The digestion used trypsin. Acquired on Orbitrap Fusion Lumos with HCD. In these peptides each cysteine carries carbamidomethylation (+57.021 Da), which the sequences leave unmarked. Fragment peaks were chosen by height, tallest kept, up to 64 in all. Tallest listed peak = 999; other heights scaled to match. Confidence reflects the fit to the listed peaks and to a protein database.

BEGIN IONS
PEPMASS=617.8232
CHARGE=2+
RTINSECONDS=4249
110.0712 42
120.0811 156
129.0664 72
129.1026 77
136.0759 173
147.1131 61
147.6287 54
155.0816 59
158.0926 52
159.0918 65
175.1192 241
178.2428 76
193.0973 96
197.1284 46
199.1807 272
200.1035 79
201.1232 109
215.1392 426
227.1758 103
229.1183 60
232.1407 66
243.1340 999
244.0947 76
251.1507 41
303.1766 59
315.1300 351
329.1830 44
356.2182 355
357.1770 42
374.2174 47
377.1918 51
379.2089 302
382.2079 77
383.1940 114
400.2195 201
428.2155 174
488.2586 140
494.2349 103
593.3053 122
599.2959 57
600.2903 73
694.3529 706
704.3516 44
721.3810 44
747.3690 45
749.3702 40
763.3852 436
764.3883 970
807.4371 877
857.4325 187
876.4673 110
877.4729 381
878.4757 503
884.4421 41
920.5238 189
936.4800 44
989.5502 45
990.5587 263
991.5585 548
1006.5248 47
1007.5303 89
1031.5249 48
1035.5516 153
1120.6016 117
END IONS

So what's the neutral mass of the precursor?
The value is 1233.632 Da, the product of (m/z − 1.00728) and 2.

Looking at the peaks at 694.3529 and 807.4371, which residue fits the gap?
The distance between the peaks is 113.0842, which fits the residue mass of leucine or isoleucine (L/I), 113.0841.

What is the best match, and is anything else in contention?
AGADIITVDGFR
Probability correct: 0.99
Alternatives: none in contention

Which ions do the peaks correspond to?
120.0811 (F immonium) | 129.0664 (b2+) | 158.0926 (y1-NH3+) | 175.1192 (y1+) | 200.1035 (b3+) | 244.0947 (internal GAD) | 315.1300 (b4+) | 357.1770 (internal GADI) | 379.2089 (y3+) | 400.2195 (a5+) | 428.2155 (b5+) | 494.2349 (y4+) | 593.3053 (y5+) | 694.3529 (y6+) | 807.4371 (y7+) | 920.5238 (y8+) | 1035.5516 (y9+)
Probably mixed in: LELIFQNAAGR (2+, m/z 616.34): 232.1407 (y2+) | 243.1340 (b2+) | 303.1766 (y3+) | 356.2182 (b3+) | 374.2174 (y4+) | 488.2586 (y5+) | 763.3852 (y7+) | 876.4673 (y8+) | 989.5502 (y9+)